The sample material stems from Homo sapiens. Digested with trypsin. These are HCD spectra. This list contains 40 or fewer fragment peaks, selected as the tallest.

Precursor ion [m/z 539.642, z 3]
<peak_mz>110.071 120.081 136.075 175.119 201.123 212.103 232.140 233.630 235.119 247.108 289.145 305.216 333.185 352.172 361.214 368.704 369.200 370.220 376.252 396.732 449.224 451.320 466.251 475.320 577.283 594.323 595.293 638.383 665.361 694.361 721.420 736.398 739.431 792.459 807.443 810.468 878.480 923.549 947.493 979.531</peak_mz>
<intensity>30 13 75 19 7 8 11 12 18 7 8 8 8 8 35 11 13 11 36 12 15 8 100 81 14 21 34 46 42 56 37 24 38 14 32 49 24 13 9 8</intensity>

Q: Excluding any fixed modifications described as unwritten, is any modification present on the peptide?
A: Yes, report a TMTpro tag on the N-terminus.

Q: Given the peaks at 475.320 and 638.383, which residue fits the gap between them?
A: The match is tyrosine (Y): gap 163.063, residue mass 163.063.

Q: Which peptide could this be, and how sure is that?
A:
1) [TMTpro]-AVYTALVEPHGR (0.99)

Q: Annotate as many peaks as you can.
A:
ion	m/z
imm. H	110.071
imm. Y	136.075
y1	175.119
y2	232.140
y4++	233.630
int(PH)	235.119
y5-H2O++	289.145
intact tag	305.216
y3-NH3	352.172
y3	369.200
b1	376.252
y4-NH3	449.224
y4	466.251
b2	475.320
y5-H2O	577.283
y5	595.293
b3	638.383
y6	694.361
b4-H2O	721.420
b4	739.431
b5-H2O	792.459
y7	807.443
b5	810.468
y8	878.480
b6	923.549
y9	979.531